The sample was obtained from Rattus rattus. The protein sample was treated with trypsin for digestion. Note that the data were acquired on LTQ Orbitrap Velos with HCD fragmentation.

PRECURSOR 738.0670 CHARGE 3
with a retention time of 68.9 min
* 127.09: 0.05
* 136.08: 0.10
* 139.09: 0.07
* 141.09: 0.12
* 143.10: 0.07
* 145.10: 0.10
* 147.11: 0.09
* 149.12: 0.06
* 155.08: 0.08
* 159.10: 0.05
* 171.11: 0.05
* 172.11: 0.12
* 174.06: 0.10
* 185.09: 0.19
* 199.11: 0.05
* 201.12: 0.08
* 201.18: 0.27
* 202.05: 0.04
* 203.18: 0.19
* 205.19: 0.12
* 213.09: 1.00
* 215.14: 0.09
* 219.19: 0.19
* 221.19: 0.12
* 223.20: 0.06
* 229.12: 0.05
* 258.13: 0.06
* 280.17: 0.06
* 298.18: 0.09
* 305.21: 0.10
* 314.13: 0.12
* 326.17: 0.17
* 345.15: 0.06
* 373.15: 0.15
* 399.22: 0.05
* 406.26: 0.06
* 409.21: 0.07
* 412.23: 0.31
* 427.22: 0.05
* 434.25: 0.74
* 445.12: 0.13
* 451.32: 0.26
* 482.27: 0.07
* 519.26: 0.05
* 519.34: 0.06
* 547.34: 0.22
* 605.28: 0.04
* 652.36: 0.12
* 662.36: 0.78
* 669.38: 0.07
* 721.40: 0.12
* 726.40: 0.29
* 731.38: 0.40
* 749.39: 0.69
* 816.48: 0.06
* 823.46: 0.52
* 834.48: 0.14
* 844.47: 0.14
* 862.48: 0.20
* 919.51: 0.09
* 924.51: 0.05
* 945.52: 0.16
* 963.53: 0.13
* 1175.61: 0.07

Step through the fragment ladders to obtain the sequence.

The precursor has m/z 738.0670 and charge 3+, which gives a neutral mass of 2211.179 Da.

y series, C-terminal residue first, counted from water plus a proton (19.018):
y1 451.32: +432.30 = K(+304.21)
y 669.38: +218.06 = a mass that would fit A + M(+15.99), or M + S
y 726.40: +57.02 = G
y 823.46: +97.06 = P
y 924.51: +101.05 = T
The whole peptide (MH+) lies 1287.68 above the last y ion, matching an unresolved gap

b series from the N-terminal end, starting value H+ (1.007):
b1 434.25: +433.24 = E with the terminal +304.21
b2 547.34: +113.09 = L/I
b3 662.36: +115.02 = D
b4 749.39: +87.03 = S
b5 862.48: +113.09 = L/I
b6 963.53: +101.05 = T
b8 1175.61: +212.08 = a mass that would fit D + P

Across the two ladders, b 1175.61 to the complement of y 924.51: 113.07 = L/I

Together the steps give [+304.2054]-ELDSLT[212.08]LTPG[218.06]K[+304.2054], with each open stretch written as its mass. L is written for L/I.

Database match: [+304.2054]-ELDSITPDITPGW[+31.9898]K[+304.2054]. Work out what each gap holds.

Gap 212.08 -> PD (212.080)
Gap 218.06 -> W[+31.9898] (218.069)
Whole peptide: calculated 2211.188 Da, measured 2211.179.

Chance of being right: 90%
Identified fragments:
m/z 127.09: internal PG-CO
m/z 155.08: internal PG
m/z 171.11: internal TP-CO
m/z 185.09: internal PD-CO
m/z 199.11: internal TP
m/z 201.12: internal SI
m/z 213.09: internal PD
m/z 215.14: internal IT
m/z 229.12: internal LD
m/z 305.21: whole tag
m/z 314.13: internal TPD
m/z 326.17: internal PDI
m/z 373.15: internal PGW[+31.9898]
m/z 399.22: internal SITP
m/z 406.26: a(1)
m/z 412.23: y(4)++
m/z 427.22: internal ITPD
m/z 434.25: b(1)
m/z 451.32: y(1)
m/z 519.34: a(2)
m/z 547.34: b(2)
m/z 652.36: y(2)-NH3
m/z 662.36: b(3)
m/z 669.38: y(2)
m/z 721.40: a(4)
m/z 726.40: y(3)
m/z 731.38: b(4)-H2O
m/z 749.39: b(4)
m/z 823.46: y(4)
m/z 834.48: a(5)
m/z 844.47: b(5)-H2O
m/z 862.48: b(5)
m/z 924.51: y(5)
m/z 945.52: b(6)-H2O
m/z 963.53: b(6)
m/z 1175.61: b(8)